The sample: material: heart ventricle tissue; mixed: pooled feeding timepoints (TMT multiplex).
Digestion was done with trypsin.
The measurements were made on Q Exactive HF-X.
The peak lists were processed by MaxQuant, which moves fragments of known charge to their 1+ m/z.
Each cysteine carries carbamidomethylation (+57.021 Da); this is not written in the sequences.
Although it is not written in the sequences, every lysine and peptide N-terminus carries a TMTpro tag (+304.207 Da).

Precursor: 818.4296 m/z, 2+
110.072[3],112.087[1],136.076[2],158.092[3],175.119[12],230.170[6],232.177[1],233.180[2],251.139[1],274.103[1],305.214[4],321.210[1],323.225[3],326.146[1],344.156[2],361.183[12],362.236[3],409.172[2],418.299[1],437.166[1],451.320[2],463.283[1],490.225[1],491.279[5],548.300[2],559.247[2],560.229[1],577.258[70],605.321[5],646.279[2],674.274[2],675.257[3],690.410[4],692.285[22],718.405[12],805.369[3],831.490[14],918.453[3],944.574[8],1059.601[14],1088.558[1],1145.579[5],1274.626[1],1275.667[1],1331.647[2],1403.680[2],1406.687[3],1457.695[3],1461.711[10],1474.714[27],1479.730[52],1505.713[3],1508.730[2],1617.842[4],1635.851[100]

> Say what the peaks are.
112.087 [immonium R-NH3], 158.092 [y1-NH3], 175.119 [y1], 274.103 [int SEG], 305.214 [tag ion], 344.156 [y3-NH3], 361.183 [y3], 362.236 [b1], 463.283 [a2], 490.225 [y4], 491.279 [b2], 548.300 [b3], 559.247 [y5-H2O], 560.229 [y5-NH3], 577.258 [y5], 605.321 [b4], 674.274 [y6-H2O], 675.257 [y6-NH3], 690.410 [a5], 692.285 [y6], 718.405 [b5], 805.369 [y7], 831.490 [b6], 918.453 [y8], 944.574 [b7], 1059.601 [b8], 1088.558 [y10], 1145.579 [y11], 1274.626 [y12], 1275.667 [b10], 1635.851 [parent]

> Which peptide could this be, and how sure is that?
GEGGILIN[Deamidated]SEGER (0.99)